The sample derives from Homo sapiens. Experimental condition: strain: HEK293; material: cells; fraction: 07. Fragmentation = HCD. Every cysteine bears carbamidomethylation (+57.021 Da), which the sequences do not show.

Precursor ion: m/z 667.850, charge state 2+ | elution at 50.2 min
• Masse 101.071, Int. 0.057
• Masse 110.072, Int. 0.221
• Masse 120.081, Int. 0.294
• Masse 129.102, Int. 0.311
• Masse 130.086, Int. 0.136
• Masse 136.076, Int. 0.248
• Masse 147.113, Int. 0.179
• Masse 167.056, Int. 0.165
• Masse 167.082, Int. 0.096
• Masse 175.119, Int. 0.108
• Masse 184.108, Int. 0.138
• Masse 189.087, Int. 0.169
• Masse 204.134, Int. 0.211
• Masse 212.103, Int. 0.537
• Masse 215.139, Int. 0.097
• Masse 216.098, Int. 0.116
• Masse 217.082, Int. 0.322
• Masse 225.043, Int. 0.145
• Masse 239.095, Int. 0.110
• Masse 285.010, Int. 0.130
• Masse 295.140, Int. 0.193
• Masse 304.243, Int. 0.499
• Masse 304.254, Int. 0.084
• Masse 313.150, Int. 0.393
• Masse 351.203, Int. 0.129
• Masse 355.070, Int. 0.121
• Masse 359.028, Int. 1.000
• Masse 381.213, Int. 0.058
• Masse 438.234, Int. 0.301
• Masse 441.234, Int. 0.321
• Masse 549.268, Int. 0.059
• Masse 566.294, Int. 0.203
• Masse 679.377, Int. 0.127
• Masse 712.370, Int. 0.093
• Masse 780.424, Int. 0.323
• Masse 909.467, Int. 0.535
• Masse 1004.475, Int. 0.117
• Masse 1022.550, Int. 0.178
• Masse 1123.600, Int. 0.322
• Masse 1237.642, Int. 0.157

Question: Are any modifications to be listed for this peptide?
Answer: No, none.

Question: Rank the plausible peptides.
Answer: PNTIETLQSFGK
Est. probability: 0.99

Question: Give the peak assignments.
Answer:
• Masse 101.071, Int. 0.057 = Imm-Q
• Masse 110.072, Int. 0.221 = ?
• Masse 120.081, Int. 0.294 = Imm-F
• Masse 129.102, Int. 0.311 = y1-H2O+
• Masse 130.086, Int. 0.136 = y1-NH3+
• Masse 136.076, Int. 0.248 = ?
• Masse 147.113, Int. 0.179 = y1+
• Masse 167.056, Int. 0.165 = ?
• Masse 167.082, Int. 0.096 = ?
• Masse 175.119, Int. 0.108 = ?
• Masse 184.108, Int. 0.138 = a2+
• Masse 189.087, Int. 0.169 = ?
• Masse 204.134, Int. 0.211 = y2+
• Masse 212.103, Int. 0.537 = b2+
• Masse 215.139, Int. 0.097 = int(TI)
• Masse 216.098, Int. 0.116 = int(NT)
• Masse 217.082, Int. 0.322 = ?
• Masse 225.043, Int. 0.145 = ?
• Masse 239.095, Int. 0.110 = ?
• Masse 285.010, Int. 0.130 = ?
• Masse 295.140, Int. 0.193 = b3-H2O+
• Masse 304.243, Int. 0.499 = ?
• Masse 304.254, Int. 0.084 = ?
• Masse 313.150, Int. 0.393 = b3+
• Masse 351.203, Int. 0.129 = y3+
• Masse 355.070, Int. 0.121 = ?
• Masse 359.028, Int. 1.000 = ?
• Masse 381.213, Int. 0.058 = ?
• Masse 438.234, Int. 0.301 = y4+
• Masse 441.234, Int. 0.321 = ?
• Masse 549.268, Int. 0.059 = y5-NH3+
• Masse 566.294, Int. 0.203 = y5+
• Masse 679.377, Int. 0.127 = y6+
• Masse 712.370, Int. 0.093 = ?
• Masse 780.424, Int. 0.323 = y7+
• Masse 909.467, Int. 0.535 = y8+
• Masse 1004.475, Int. 0.117 = ?
• Masse 1022.550, Int. 0.178 = y9+
• Masse 1123.600, Int. 0.322 = y10+
• Masse 1237.642, Int. 0.157 = y11+

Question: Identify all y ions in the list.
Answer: y1, y2, y3, y4, y5, y6, y7, y8, y9, y10 and y11.

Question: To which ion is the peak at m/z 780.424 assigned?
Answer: The identity of the m/z 780.424 peak is y7+: the last 7 residues (TLQSFGK), charge 1+.